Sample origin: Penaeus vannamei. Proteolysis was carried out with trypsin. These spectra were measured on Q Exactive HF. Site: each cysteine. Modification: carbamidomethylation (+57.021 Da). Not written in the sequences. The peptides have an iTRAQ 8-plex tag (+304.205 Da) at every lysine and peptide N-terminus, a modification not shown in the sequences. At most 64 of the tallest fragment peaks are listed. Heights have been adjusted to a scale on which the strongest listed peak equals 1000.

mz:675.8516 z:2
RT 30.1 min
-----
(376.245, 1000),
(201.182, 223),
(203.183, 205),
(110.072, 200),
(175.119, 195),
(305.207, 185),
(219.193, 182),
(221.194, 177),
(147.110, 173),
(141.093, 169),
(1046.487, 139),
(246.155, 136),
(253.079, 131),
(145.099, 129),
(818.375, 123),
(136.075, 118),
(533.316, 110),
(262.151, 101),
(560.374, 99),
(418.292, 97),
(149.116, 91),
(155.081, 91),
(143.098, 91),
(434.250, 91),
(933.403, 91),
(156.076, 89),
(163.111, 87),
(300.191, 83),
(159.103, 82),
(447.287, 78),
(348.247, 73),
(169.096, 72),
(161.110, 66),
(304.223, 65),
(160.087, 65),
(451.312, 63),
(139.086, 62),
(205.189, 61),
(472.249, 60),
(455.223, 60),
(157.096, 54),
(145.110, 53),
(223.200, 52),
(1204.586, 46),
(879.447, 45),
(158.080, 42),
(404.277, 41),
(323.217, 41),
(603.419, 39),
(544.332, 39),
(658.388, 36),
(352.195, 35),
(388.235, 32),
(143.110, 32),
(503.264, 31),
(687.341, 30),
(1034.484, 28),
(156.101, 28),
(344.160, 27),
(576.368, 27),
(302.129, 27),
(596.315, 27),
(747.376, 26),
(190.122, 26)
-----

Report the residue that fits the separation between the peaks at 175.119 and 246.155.
The gap is 71.036, which matches alanine (A), residue mass 71.037.

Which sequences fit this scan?
- IDMTNPEAR - almost certain

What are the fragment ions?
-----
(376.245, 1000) unknown,
(201.182, 223) unknown,
(203.183, 205) unknown,
(110.072, 200) unknown,
(175.119, 195) y1,
(305.207, 185) unknown,
(219.193, 182) unknown,
(221.194, 177) unknown,
(147.110, 173) unknown,
(141.093, 169) unknown,
(1046.487, 139) unknown,
(246.155, 136) y2,
(253.079, 131) unknown,
(145.099, 129) unknown,
(818.375, 123) y7,
(136.075, 118) unknown,
(533.316, 110) b2,
(262.151, 101) unknown,
(560.374, 99) unknown,
(418.292, 97) b1,
(149.116, 91) unknown,
(155.081, 91) unknown,
(143.098, 91) unknown,
(434.250, 91) unknown,
(933.403, 91) y8,
(156.076, 89) unknown,
(163.111, 87) unknown,
(300.191, 83) unknown,
(159.103, 82) unknown,
(447.287, 78) unknown,
(348.247, 73) unknown,
(169.096, 72) unknown,
(161.110, 66) unknown,
(304.223, 65) unknown,
(160.087, 65) unknown,
(451.312, 63) unknown,
(139.086, 62) unknown,
(205.189, 61) unknown,
(472.249, 60) y4,
(455.223, 60) y4-NH3,
(157.096, 54) unknown,
(145.110, 53) unknown,
(223.200, 52) unknown,
(1204.586, 46) unknown,
(879.447, 45) b5,
(158.080, 42) unknown,
(404.277, 41) unknown,
(323.217, 41) unknown,
(603.419, 39) unknown,
(544.332, 39) unknown,
(658.388, 36) unknown,
(352.195, 35) unknown,
(388.235, 32) unknown,
(143.110, 32) unknown,
(503.264, 31) unknown,
(687.341, 30) y6,
(1034.484, 28) unknown,
(156.101, 28) unknown,
(344.160, 27) unknown,
(576.368, 27) unknown,
(302.129, 27) unknown,
(596.315, 27) unknown,
(747.376, 26) unknown,
(190.122, 26) unknown
-----

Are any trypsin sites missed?
Count: 0.

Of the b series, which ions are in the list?
b1, b2 and b5.